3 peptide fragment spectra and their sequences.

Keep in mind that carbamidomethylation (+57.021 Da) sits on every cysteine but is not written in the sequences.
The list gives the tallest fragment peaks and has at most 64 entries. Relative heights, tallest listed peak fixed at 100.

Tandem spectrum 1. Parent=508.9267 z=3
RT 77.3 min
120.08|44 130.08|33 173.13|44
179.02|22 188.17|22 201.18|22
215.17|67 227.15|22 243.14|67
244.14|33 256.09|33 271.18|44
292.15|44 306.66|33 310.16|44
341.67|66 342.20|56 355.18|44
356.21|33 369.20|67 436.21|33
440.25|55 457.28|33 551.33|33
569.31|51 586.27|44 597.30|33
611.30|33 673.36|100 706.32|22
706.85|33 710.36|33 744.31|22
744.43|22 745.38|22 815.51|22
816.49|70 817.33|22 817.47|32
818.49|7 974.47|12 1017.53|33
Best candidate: EEPRVPEHGYRR 90%
Interpreted peaks:
355.18: b6^2+
551.33: y4
611.30: b5
974.47: b8

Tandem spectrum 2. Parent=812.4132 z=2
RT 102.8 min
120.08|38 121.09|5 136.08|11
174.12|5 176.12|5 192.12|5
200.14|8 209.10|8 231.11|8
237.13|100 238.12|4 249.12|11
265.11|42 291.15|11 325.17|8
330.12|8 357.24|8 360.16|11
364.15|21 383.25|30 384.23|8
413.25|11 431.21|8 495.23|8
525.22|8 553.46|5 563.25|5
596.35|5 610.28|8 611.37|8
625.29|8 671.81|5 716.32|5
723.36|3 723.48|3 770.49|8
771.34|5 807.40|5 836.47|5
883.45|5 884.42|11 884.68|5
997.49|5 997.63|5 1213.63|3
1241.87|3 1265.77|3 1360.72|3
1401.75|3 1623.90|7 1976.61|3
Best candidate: TYFTDILGCGLHVK 90%
Interpreted peaks:
120.08: Imm-F
136.08: Imm-Y
237.13: a2
265.11: b2
383.25: y3
495.23: b4-H2O
553.46: y5
610.28: b5-H2O
723.36: b6-H2O
770.49: y7
836.47: b7-H2O
1213.63: a11
1360.72: b12-H2O

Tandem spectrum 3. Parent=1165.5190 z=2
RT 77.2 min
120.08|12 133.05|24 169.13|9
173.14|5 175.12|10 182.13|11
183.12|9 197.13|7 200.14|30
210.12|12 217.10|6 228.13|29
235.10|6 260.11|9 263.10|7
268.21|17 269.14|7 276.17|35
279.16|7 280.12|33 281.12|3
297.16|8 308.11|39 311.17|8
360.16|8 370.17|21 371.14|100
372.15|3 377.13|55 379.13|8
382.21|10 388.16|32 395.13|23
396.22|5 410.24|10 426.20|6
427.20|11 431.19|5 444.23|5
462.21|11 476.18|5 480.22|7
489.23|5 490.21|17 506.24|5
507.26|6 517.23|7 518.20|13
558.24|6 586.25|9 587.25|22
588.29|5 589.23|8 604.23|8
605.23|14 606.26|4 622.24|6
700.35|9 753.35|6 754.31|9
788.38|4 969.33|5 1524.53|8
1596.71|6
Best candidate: QVCFSIAPVAQCSESCTETR 90%
Interpreted peaks:
120.08: Imm-F
175.12: y1
200.14: a2
210.12: b2-H2O
228.13: b2
276.17: y2
360.16: a3
370.17: b3-H2O
371.14: b3-NH3
372.15: b3-NH3 isotope
388.16: b3
489.23: y4-NH3
506.24: y4
507.26: a4
517.23: b4-H2O
518.20: b4-NH3
604.23: b5-H2O
605.23: b5-NH3
606.26: b5-NH3 isotope
622.24: b5
753.35: y6
788.38: b7-H2O
969.33: y8
1524.53: y13

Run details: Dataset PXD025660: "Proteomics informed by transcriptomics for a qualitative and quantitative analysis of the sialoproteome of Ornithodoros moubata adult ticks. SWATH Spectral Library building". The biological material was derived from Ornithodoros moubata. The study characterises the saliva proteome of adult female and male Ornithodoros moubata soft ticks to find candidate antigens for anti-tick vaccines. Three biological replicate saliva pools per sex were analysed by DDA LC-MS/MS and SWATH-MS, with a pooled sample used to build the SWATH spectral library. This dataset holds the library-building run. The sample: material: saliva; time: adult, newly moulted, 4 months old; treatment: pilocarpine-stimulated salivation. Cleavage enzyme: trypsin. Recorded on TripleTOF 6600. Fragment tolerance: 0.5 m/z.